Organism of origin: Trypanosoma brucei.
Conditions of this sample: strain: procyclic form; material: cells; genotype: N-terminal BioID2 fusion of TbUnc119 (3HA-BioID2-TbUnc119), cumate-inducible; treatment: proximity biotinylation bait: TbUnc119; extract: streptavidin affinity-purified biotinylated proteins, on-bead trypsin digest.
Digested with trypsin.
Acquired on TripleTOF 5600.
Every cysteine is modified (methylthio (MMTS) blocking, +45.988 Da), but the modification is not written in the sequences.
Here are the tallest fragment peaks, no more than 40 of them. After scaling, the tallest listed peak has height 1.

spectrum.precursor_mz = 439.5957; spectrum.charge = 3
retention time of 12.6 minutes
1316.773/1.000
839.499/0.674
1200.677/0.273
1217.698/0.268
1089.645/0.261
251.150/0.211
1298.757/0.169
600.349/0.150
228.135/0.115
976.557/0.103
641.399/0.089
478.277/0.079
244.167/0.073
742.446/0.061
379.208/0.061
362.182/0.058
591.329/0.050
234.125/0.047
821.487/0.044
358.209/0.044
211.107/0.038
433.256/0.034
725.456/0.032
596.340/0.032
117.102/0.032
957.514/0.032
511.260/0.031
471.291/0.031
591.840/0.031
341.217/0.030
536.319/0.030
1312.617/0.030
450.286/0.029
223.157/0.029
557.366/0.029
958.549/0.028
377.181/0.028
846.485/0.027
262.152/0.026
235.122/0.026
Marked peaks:
mz,ion
244.167,y2
358.209,y3
471.291,y4
641.399,y6
742.446,y7
839.499,y8
976.557,y9
1089.645,y10
1217.698,y11
228.135,b2
341.217,b3
478.277,b4
846.485,b8
821.487,y8-H2O
958.549,y9-H2O
536.319,y10-H2O++
1200.677,y11-NH3
600.349,y11-H2O++
211.107,b2-NH3
450.286,a4
1316.773,precursor
223.157,LH-CO internal
251.150,LH internal
379.208,QLH internal
596.340,PTGLIN internal
Proposed peptide: VQLHPTGLINPK - almost certain, 99%
Formula: C60H101N17O16
Precursor error: +3.1 ppm
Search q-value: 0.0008